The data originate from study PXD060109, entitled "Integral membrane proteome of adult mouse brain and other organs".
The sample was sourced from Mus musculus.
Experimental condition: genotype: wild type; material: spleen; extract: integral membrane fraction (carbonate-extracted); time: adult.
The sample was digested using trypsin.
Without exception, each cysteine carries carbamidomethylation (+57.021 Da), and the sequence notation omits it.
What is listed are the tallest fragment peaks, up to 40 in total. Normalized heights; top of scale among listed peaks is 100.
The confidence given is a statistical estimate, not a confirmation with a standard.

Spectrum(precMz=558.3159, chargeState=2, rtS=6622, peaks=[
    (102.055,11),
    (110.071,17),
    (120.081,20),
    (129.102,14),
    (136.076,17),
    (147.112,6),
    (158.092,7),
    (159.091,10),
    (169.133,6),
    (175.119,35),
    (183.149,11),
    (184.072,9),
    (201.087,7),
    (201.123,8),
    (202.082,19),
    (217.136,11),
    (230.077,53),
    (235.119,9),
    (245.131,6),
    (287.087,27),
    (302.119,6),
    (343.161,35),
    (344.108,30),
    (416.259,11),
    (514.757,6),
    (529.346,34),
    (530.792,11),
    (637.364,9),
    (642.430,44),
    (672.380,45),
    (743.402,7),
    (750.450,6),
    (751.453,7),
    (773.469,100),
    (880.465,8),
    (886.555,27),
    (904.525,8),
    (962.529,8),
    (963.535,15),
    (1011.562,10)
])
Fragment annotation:
| m/z | ion |
|---|---|
| 158.09 | y1-NH3 |
| 175.12 | y1 |
| 202.08 | a2 |
| 217.14 | internal IM-CO |
| 230.08 | b2 |
| 245.13 | internal IM |
| 343.16 | b3 |
| 416.26 | y3 |
| 529.35 | y4 |
| 642.43 | y5 |
| 773.47 | y6 |
| 886.56 | y7 |
First choice: NDIMLLQLR
Match probability: 99%
Other candidates: none found
Elemental formula: C48H86N14O14S; Organism: Mus musculus; Neutral mass: 1114.617 Da; Stretches of unproven order: N1-D2, Q7-L8